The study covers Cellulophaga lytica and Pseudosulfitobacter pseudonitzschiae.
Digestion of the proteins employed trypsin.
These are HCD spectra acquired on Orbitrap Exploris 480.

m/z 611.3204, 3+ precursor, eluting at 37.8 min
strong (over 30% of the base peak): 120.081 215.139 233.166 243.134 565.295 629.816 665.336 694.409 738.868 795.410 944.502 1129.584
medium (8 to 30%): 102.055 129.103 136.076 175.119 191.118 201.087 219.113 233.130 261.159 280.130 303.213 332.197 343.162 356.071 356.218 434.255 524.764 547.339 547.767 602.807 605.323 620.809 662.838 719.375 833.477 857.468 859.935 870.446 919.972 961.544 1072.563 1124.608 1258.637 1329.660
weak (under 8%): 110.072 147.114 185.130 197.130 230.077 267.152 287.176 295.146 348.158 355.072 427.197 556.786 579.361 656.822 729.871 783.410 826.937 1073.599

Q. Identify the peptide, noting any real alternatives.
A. LELFAEGQSYFIMKR 0.99

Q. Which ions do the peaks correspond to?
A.
243.13,b2
215.14,a2
665.34,y11(2+)
738.87,y12(2+)
120.08,imm. F
944.50,y7
1129.58,y9
233.17,int LF-CO
795.41,y13(2+)
694.41,y5
629.82,y10(2+)
565.30,y9(2+)
261.16,int LF
332.20,int LFA
857.47,y6
434.26,y3
175.12,y1
1258.64,y10
1329.66,y11
136.08,imm. Y
547.34,y4
356.22,b3
219.11,int FA
1072.56,y8
620.81,y10-H2O(2+)
201.09,int AE
859.94,y14(2+)
605.32,p-H2O(3+)
191.12,int FA-CO
303.21,y2
102.06,imm. E
729.87,y12-H2O(2+)
556.79,y9-NH3(2+)
348.16,int FAE
656.82,y11-NH3(2+)